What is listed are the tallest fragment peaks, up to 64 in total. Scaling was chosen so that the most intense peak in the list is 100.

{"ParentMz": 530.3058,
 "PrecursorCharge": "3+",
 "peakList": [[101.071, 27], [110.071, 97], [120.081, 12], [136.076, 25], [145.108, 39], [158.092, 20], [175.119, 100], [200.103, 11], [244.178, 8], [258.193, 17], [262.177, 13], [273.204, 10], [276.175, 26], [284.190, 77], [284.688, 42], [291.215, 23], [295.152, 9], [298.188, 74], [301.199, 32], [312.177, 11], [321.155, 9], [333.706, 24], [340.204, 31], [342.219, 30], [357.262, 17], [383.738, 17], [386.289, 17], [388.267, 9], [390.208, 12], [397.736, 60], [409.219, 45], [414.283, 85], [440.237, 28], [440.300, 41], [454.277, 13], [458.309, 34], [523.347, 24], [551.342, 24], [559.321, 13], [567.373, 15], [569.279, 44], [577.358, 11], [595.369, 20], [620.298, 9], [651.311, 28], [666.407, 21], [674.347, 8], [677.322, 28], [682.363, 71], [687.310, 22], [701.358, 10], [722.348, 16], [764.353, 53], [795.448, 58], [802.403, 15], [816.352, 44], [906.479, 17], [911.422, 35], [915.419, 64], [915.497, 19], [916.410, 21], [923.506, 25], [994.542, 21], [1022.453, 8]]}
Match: [iTRAQ4plex]-IVTHAQLLEQHR
Match probability: 0.99
Molecular formula: C67[13C]3H117N22[15N]O19 | Calculated mass: 1587.8967 Da | Mass error: -0.7 ppm | Matched intensity: 51% | Bonds covered: 11 of 11 | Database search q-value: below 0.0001 | Neutral mass: 1587.896 Da
Marked peaks:
ion	m/z
imm. Q	101.071
imm. H	110.071
cleaved tag	145.108
y1-NH3	158.092
y1	175.119
int(AQ)	200.103
b1	258.193
y2-NH3	295.152
b4²⁺	298.188
y2	312.177
b5²⁺	333.706
b2	357.262
b6²⁺	397.736
int(VTHA)	409.219
y3	440.237
b3-H2O	440.300
b7²⁺	454.277
b3	458.309
a4	567.373
y4	569.279
b4-H2O	577.358
b4	595.369
b5	666.407
y5	682.363
y6	795.448
y7-NH3	906.479
y7	923.506
y8	994.542

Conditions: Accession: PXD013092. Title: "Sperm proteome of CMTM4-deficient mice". The analysed material came from Mus musculus. Proteolysis: trypsin. Instrument = Q Exactive.